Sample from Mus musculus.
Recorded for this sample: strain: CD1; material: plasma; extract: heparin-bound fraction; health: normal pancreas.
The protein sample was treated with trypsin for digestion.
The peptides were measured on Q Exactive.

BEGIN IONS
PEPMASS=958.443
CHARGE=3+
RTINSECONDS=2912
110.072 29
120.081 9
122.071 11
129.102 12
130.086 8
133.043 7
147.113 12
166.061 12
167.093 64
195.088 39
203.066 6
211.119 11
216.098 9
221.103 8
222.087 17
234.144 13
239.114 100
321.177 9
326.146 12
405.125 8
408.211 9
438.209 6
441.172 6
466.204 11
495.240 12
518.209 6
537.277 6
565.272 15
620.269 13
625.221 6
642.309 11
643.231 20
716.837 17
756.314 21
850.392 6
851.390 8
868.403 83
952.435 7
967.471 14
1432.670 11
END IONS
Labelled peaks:
ion	m/z
y1	147.113
y2	234.144
y3	321.177
y4	408.211
y5	495.240
y6	642.309
y8	868.403
y9	967.471
y13	1432.670
y13^2	716.837
y17^2	952.435
b2	239.114
b3	326.146
b4	441.172
b6	643.231
b7	756.314
y1-H2O	129.102
y1-NH3	130.086
y8-H2O	850.392
b2-H2O	221.103
b6-H2O	625.221
b8-H2O	851.390
a2	211.119
int SD	203.066
int TN	216.098
int SDSD	405.125
int PSSH[+57.0215]	466.204
int PSSH[+57.0215]V	565.272
immonium H	110.072
immonium F	120.081
Match: THSDSDILTNIEDPSSH[+57.0215]VPEFSSSSK, probability 70%; alternatively something unlisted, probability 30%